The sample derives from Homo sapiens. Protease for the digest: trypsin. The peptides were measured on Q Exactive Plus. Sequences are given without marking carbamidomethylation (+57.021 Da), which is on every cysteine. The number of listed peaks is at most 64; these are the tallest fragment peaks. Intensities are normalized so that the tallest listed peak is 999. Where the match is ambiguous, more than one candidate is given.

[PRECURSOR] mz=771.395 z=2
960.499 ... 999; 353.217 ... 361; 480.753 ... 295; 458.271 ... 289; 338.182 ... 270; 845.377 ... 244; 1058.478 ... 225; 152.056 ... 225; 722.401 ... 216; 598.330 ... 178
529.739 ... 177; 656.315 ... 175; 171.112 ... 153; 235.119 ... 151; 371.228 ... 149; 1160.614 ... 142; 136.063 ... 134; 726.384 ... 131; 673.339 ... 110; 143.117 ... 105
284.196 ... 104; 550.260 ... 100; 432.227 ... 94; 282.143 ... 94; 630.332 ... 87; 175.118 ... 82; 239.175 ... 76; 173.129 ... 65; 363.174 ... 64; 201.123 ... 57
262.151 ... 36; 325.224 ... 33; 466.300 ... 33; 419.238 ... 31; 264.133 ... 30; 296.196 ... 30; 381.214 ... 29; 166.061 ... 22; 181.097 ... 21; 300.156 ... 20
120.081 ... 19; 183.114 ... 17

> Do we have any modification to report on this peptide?
Yes, the following: phosphorylation on S10.

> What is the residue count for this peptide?
The peptide has 14 residues.

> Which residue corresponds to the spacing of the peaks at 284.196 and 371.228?
Gap: 87.032 | Match: serine (S) | Residue mass: 87.032

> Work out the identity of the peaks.
175.118 → y1 +R
262.151 → y2 +S
458.271 → y4 +PV
1058.478 → y9
529.739 → y9(2+)
171.112 → b2 +GI
284.196 → b3 +L
371.228 → b4 +S
598.330 → y6-H3PO4
726.384 → y7-H3PO4
432.227 → y8-H3PO4(2+)
960.499 → y9-H3PO4
480.753 → y9-H3PO4(2+)
1160.614 → y11-H3PO4
353.217 → b4-H2O
466.300 → b5-H2O
143.117 → a2
722.401 → parent-H3PO4(2+)
173.129 → int(LS-CO)
183.114 → int(LS-H2O)
201.123 → int(LS)
235.119 → int(PH)
363.174 → int(PHQ)

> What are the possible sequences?
GILSLPHQAS(+79.97)PVSR
Probability correct: 0.99

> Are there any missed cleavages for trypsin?
Count: 0.

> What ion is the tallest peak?
Ion y9-H3PO4 is the peak at m/z 960.499: the last 9 residues (PHQASPVSR), charge 1+ after loss of phosphoric acid.

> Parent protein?
E3 SUMO-protein ligase PIAS1 (PIAS1, O75925), residues 494 to 507.